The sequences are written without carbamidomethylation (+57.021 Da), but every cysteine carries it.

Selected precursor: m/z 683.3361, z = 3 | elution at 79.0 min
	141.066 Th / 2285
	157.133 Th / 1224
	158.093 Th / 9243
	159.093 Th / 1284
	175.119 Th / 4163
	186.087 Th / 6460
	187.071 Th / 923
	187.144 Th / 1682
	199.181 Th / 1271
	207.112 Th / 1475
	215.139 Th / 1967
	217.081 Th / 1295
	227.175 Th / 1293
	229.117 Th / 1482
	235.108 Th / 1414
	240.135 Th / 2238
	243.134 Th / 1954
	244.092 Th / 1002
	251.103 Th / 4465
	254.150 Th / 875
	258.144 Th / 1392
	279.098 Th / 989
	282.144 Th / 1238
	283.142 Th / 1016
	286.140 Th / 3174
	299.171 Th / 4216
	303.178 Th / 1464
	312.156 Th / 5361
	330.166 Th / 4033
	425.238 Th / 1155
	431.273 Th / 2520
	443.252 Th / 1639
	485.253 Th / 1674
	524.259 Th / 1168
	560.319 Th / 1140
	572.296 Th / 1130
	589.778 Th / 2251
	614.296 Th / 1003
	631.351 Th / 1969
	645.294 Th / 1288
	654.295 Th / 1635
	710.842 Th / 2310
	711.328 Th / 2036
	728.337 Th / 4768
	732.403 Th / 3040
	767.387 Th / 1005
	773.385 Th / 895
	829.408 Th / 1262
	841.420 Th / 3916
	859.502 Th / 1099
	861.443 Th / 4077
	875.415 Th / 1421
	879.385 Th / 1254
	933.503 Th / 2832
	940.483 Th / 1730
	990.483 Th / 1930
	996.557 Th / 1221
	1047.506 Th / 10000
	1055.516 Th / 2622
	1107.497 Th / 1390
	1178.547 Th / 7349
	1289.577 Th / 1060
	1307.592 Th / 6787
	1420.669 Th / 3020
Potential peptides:
* NAIDTLLEMGEETAEKQR [0.99]
Theoretical neutral mass: 2046.9892 Da; Precursor error: -1.3 ppm; Intensity explained: 69%; Backbone bonds with an ion: 15 of 17; Protein match: Eukaryotic translation initiation factor 3 subunit A (DPMN_164992, A0A9D4EW33); Neutral mass: 2046.986 Da
Labelled peaks:
- a2, 158.093
- y1, 175.119
- b2, 186.087
- internal GE, 187.071
- internal TL-CO, 187.144
- internal LL-CO, 199.181
- internal TL, 215.139
- internal DT, 217.081
- internal LL, 227.175
- internal ID, 229.117
- internal EK-H2O, 240.135
- internal LE, 243.134
- internal EK, 258.144
- b3-NH3, 282.144
- b3, 299.171
- y2, 303.178
- internal IDT-H2O, 312.156
- internal IDT, 330.166
- y3, 431.273
- internal IDTL, 443.252
- y9++, 524.259
- y4, 560.319
- y10++, 589.778
- y5, 631.351
- y11-H2O++, 645.294
- y11++, 654.295
- y12++, 710.842
- y6, 732.403
- y13++, 767.387
- y7, 861.443
- y15++, 875.415
- y8, 990.483
- y9, 1047.506
- y10, 1178.547
- y11-H2O, 1289.577
- y11, 1307.592
- y12, 1420.669

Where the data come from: The sample originates from Dreissena polymorpha. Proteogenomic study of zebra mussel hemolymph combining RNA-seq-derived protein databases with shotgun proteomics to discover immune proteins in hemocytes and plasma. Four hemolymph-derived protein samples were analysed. Digest: trypsin. The experiment used Q Exactive as its mass spectrometer.